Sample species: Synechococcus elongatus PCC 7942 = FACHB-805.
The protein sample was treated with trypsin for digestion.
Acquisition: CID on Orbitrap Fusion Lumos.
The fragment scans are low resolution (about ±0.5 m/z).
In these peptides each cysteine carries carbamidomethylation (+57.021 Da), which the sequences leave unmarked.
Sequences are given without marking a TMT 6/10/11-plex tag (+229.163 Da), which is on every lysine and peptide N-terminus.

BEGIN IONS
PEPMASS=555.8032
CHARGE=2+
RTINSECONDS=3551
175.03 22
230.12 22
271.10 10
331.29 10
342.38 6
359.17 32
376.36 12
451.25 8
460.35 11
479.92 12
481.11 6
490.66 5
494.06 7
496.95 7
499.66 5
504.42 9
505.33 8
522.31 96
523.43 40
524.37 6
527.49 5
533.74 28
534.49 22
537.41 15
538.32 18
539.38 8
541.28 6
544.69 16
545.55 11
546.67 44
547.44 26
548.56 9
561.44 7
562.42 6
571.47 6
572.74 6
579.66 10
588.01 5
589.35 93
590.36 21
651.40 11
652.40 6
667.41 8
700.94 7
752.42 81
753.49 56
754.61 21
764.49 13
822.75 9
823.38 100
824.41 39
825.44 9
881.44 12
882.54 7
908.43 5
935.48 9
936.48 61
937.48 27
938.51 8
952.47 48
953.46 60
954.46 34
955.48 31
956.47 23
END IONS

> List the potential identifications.
ETEYALR
Estimated confidence: 99%

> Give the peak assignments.
175.03: y1; 331.29: a1; 359.17: b1 or y3; 460.35: b2; 522.31: y4; 523.43: y4 iso1; 546.67: precursor-H2O++; 561.44: a3; 589.35: b3; 590.36: b3 iso1; 651.40: y5; 752.42: y6; 823.38: b5; 824.41: b5 iso1; 908.43: a6; 936.48: b6; 937.48: b6 iso1

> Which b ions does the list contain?
b2, b3, b5 and b6.